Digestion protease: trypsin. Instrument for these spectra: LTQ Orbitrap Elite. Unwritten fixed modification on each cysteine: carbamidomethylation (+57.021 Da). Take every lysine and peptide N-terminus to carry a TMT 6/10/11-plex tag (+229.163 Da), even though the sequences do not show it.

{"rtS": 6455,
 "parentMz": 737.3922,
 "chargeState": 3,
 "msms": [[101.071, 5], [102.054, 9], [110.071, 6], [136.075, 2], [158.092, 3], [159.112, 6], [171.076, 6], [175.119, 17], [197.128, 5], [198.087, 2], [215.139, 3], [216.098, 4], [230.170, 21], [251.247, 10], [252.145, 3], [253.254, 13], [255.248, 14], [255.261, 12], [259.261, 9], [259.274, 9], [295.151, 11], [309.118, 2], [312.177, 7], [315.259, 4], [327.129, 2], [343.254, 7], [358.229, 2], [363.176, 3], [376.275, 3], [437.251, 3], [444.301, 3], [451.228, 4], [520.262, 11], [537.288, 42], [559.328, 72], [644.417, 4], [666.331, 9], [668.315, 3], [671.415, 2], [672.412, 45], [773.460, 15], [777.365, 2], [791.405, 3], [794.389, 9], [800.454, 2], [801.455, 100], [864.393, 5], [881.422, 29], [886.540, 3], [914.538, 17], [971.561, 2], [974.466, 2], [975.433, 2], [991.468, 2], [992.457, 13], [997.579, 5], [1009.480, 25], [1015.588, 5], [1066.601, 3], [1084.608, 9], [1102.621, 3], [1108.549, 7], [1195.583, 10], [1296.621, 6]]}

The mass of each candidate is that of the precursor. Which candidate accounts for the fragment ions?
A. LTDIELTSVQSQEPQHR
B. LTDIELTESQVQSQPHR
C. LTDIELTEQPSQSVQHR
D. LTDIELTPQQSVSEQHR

Final answer: A, LTDIELTSVQSQEPQHR. The counts of b and y ions that match are 18 for A, 12 for B, 11 for C and 11 for D.

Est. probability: 99%
Explained peaks: {"y1": 175.119, "y2": 312.177, "y4": 537.288, "y5": 666.331, "y6": 794.389, "y7": 881.422, "y8": 1009.480, "y9": 1108.549, "y10": 1195.583, "y11": 1296.621, "b1": 343.254, "b2": 444.301, "b3": 559.328, "b4": 672.412, "b5": 801.455, "b6": 914.538, "b7": 1015.588, "b8": 1102.621, "y1-NH3": 158.092, "y2-NH3": 295.151, "y4-NH3": 520.262, "y6-NH3": 777.365, "y7-NH3": 864.393, "y8-H2O": 991.468, "y8-NH3": 992.457, "b7-H2O": 997.579, "b8-H2O": 1084.608, "a1": 315.259, "a4": 644.417, "a5": 773.460, "a6": 886.540, "int LT-H2O": 197.128, "int QS-H2O": 198.087, "int LT": 215.139, "int QS": 216.098, "int PQH": 363.176, "immonium Q": 101.071, "immonium E": 102.054, "immonium H": 110.071, "whole tag": 230.170}